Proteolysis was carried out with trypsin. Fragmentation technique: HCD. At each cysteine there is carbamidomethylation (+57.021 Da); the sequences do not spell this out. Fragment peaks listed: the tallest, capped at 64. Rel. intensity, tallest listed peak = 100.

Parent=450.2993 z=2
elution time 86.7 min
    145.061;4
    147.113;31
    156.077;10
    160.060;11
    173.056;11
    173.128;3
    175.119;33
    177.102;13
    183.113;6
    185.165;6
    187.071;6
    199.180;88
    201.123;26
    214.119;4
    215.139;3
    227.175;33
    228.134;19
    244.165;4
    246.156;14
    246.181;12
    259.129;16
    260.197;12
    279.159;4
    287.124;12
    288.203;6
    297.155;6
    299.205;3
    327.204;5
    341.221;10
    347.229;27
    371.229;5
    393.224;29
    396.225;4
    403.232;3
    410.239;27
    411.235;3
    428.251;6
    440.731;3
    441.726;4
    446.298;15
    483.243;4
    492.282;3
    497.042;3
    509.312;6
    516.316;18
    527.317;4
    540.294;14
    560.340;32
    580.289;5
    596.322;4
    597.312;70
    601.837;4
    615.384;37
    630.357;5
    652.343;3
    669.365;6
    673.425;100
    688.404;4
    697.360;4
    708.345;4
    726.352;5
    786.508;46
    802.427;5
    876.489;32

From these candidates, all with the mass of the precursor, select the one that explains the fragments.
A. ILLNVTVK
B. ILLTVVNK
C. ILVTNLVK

Final answer: A, ILLNVTVK. Matched b and y ion counts: 8 for A, 5 for B and 5 for C.

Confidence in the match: secure, 99%
Annotation: 673.425 (y6), 199.180 (a2), 786.508 (y7), 227.175 (b2), 560.340 (y5), 147.113 (y1), 347.229 (y3), 201.123 (VT internal), 228.134 (LN internal), 446.298 (y4), 246.181 (y2), 341.221 (LLN internal), 183.113 (VT-H2O internal), 428.251 (LNVT internal), 327.204 (LNV internal), 214.119 (NV internal), 215.139 (y4-NH3++), 173.128 (VT-CO internal)